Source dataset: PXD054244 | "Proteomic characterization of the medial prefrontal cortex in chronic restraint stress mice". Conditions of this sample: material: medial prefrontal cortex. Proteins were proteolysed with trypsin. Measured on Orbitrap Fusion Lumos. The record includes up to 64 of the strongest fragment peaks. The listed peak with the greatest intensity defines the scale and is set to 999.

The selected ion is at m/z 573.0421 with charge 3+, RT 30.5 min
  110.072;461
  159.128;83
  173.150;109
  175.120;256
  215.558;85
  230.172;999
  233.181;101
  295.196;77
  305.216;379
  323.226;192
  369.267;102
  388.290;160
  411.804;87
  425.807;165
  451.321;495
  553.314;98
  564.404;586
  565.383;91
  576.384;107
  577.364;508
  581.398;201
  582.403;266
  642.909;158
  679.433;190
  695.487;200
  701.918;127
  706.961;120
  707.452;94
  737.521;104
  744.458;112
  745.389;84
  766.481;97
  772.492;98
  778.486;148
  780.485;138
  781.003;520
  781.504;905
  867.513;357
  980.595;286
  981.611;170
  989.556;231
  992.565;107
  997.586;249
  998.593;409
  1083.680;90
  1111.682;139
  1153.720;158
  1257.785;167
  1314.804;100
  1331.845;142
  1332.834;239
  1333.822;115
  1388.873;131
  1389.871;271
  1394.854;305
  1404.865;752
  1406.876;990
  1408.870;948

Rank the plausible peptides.
(tmtpro)-K(tmtpro)LSTDLK(tmtpro)
Conf.: almost certain

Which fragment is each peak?
- y1, 451.321
- y2, 564.404
- y3, 679.433
- y4, 780.485
- y5, 867.513
- y6, 980.595
- b1, 737.521
- b1++, 369.267
- b2++, 425.807
- b5, 1153.720
- b5++, 577.364
- intact tag, 305.216

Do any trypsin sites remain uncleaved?
missed=1; after K1.

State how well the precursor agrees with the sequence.
The error is +4.5 ppm relative to the theoretical m/z of 573.0395.